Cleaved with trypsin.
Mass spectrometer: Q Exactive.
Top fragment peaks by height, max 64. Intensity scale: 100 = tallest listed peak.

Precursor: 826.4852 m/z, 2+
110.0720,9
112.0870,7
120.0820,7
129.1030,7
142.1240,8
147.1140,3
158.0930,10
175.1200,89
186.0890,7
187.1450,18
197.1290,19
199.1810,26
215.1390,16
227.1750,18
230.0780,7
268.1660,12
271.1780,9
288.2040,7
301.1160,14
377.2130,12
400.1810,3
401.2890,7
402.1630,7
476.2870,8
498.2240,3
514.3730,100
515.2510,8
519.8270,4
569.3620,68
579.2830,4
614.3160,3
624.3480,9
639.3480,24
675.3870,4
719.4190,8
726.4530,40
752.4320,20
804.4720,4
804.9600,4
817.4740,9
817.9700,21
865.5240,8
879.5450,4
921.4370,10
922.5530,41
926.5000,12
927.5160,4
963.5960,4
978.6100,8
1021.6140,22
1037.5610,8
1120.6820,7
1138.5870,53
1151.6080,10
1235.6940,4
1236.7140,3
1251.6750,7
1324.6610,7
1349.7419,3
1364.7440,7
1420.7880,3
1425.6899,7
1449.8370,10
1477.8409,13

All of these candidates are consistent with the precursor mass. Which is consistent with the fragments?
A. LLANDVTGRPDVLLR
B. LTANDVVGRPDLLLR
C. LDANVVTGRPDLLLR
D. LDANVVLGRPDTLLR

Final answer: B, LTANDVVGRPDLLLR. Count of matched b and y ions: 8 for A, 16 for B, 10 for C and 6 for D.

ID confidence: 90%
Ions assigned:
514.3730,y4
175.1200,y1
569.3620,y10++
1138.5870,b11
922.5530,y8-NH3
726.4530,y6
199.1810,int. LL-CO
1021.6140,y9-NH3
817.9700,prec-NH3++
197.1290,b2-H2O
187.1450,a2
227.1750,int. LL
215.1390,b2
301.1160,int. AND
1477.8409,b14
268.1660,b3-H2O
926.5000,b9
158.0930,y1-NH3
271.1780,y2-NH3
817.4740,prec-H2O++
719.4190,y13++
515.2510,b5
865.5240,y7-NH3
186.0890,int. AN
1120.6820,y10-NH3
1364.7440,b13
230.0780,int. ND
402.1630,int. TAND
401.2890,y3
1251.6750,b12
112.0870,R-NH3 immonium
288.2040,y2
675.3870,y12-NH3++
519.8270,y9++
614.3160,b6
1420.7880,y13-NH3
498.2240,b5-NH3
400.1810,int. ANDV